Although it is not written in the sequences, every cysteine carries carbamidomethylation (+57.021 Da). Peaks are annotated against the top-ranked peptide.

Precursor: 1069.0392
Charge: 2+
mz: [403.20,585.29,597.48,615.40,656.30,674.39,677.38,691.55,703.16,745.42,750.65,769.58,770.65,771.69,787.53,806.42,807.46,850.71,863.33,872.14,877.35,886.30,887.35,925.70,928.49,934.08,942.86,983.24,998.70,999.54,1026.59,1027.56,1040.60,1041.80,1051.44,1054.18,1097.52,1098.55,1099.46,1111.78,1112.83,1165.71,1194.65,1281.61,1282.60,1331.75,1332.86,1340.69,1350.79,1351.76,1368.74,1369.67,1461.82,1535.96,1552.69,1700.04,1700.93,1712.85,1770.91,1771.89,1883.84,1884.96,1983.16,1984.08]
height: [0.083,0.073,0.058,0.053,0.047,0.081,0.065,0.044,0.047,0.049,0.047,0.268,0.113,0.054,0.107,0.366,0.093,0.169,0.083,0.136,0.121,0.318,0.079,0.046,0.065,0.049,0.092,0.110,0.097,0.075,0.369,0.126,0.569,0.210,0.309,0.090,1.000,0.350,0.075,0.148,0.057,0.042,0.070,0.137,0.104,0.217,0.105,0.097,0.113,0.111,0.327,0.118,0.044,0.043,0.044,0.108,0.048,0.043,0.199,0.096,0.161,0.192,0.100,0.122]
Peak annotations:
585.29: y5
677.38: b5
769.58: y7
770.65: y7 13C
806.42: b6
807.46: b6 13C
850.71: b15²⁺
863.33: b7
886.30: y16²⁺ or b16²⁺
925.70: y9-H2O
1026.59: b8
1027.56: b8 13C
1040.60: y10
1097.52: b9
1098.55: b9 13C
1111.78: y11
1112.83: y11 13C
1194.65: b10
1281.61: b11
1282.60: b11 13C
1331.75: y13
1332.86: y13 13C
1340.69: a12
1368.74: b12
1369.67: b12 13C
1552.69: b14
1770.91: y16
1771.89: y16 13C
1883.84: b17
1884.96: b17 13C
First choice: AR[Label:13C(6)15N(4)]EYFEGYAPSSPSFALVK[Label:13C(6)15N(2)] [very strong]
Modified residues: a heavy SILAC label on R2 and a heavy SILAC label on K19
Elemental formula: C87[13C]12H143N17[15N]6O29
Theoretical neutral mass: 2136.0647 Da
Mass error: -0.4 ppm
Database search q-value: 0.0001
From protein: Bacilliredoxin SAV1514 (SAV1514, Q99TX9)
Position in protein: 91-109
Neutral mass: 2136.064 Da

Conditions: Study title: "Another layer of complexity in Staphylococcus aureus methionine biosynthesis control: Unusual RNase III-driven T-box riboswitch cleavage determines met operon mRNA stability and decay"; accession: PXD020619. The sample under study is from Staphylococcus aureus subsp. aureus str. Newman. Sample details: strain: Newman; material: cells; medium: chemically defined medium without methionine; treatment: methionine addition after methionine deprivation; dose: 10 mM methionine. The sample was digested using trypsin. Fragment m/z values are accurate only to about 0.5.